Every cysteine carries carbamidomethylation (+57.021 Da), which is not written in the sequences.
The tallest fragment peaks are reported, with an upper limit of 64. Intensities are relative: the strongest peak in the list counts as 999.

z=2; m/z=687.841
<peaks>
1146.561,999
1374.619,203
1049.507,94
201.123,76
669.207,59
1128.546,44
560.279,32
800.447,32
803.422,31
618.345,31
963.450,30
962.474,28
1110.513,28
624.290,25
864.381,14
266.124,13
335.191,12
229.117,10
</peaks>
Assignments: a_2 = 201.123, b_2 = 229.117, y_3 = 335.191, y_6 = 618.345, y_9 = 962.474, y_10 = 1049.507, y_11-H2O = 1128.546, y_11 = 1146.561
Call: DIPSDTQSPVSTK
Assignment confidence: probable
Chemical formula: C57H95N15O24
Intensity explained: 73%
Cleavages seen: 5 of 12
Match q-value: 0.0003
From protein: Myb-binding protein 1A (Mybbp1a, Q7TPV4)
Location: 1157-1169

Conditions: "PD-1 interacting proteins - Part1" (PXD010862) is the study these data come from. The material is from Mus musculus. Experimental condition: material: CD4+ effector T cells; extract: Strep-Tactin affinity purification of PD-1 complexes. Protease for the digest: trypsin. Spectrometer: Orbitrap Fusion Lumos. The peak lists were processed by MaxQuant, which moves fragments of known charge to their 1+ m/z.